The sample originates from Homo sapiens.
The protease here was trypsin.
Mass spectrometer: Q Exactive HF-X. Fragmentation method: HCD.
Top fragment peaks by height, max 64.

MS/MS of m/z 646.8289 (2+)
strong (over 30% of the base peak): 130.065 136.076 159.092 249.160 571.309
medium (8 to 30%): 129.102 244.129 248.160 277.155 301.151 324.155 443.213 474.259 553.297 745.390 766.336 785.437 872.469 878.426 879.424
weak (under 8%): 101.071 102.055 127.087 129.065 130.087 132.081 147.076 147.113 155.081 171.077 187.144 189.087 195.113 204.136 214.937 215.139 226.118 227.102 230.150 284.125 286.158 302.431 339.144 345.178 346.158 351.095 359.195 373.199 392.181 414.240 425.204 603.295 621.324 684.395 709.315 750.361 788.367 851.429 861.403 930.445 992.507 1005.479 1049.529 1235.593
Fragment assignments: 147.076 = y1, 244.129 = y2, 301.151 = y3, 709.315 = b6, 766.336 = b7, 879.424 = b8, 992.507 = b9, 1049.529 = b10, 129.065 = y1-H2O, 226.118 = y2-H2O, 227.102 = y2-NH3, 284.125 = y3-NH3, 346.158 = b6-H2O++, 861.403 = b8-H2O, 851.429 = a8, 101.071 = imm(Q), 102.055 = imm(E)
Best candidate: AEEEHLGILGPQ (prob. 0.99)
Mods: none
Molecular formula: C56H89N15O20
Matched intensity: 20%
Cleavages seen: 6 of 11
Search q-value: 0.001
From protein: Ceruloplasmin (CP, P00450)
Position in protein: 800-811
Taxon: Homo sapiens
Neutral mass: 1291.643 Da
Stretches of unproven order: A1-L6